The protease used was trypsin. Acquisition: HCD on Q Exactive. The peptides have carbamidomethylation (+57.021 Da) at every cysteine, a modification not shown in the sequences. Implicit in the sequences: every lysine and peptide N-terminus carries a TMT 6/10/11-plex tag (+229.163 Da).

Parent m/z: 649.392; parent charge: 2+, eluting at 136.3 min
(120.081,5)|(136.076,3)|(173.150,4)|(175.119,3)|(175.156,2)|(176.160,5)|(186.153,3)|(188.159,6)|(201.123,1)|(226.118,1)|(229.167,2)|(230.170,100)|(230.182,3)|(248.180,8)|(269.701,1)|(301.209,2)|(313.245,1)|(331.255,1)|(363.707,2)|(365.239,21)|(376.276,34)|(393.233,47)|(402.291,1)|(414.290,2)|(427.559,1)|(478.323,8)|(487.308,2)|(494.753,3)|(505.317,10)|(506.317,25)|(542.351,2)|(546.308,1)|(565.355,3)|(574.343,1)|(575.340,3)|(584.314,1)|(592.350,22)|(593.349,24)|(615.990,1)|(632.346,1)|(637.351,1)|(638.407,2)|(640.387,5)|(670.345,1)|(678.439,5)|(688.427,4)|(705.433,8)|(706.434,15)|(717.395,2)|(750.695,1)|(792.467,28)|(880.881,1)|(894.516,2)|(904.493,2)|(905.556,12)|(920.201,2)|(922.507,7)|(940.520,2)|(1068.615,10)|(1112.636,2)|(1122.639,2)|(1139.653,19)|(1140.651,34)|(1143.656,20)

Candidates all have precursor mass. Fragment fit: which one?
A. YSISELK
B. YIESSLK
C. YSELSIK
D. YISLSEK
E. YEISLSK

Option: D; peptide: YISLSEK. The b and y ions that match come to 6 for A, 6 for B, 4 for C, 11 for D and 4 for E.

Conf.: highly likely, 90%
Close rivals: YLSLSEK | less likely, 5%
Peak identities (first sequence):
| m/z | ion |
|---|---|
| 230.17 | tag ion |
| 393.23 | b1 |
| 376.28 | y1 |
| 792.47 | y5 |
| 506.32 | b2 |
| 593.35 | b3 |
| 592.35 | y3 |
| 365.24 | a1 |
| 706.43 | b4 |
| 905.56 | y6 |
| 505.32 | y2 |
| 478.32 | a2 |
| 705.43 | y4 |
| 922.51 | b6 |
| 678.44 | a4 |
| 640.39 | prec-H2O++ |
| 688.43 | b4-H2O |
| 575.34 | b3-H2O |
| 136.08 | imm Y |
| 565.36 | a3 |
| 904.49 | b6-H2O |
| 894.52 | a6 |
| 487.31 | y2-H2O |
| 574.34 | y3-H2O |
| 201.12 | internal-IS |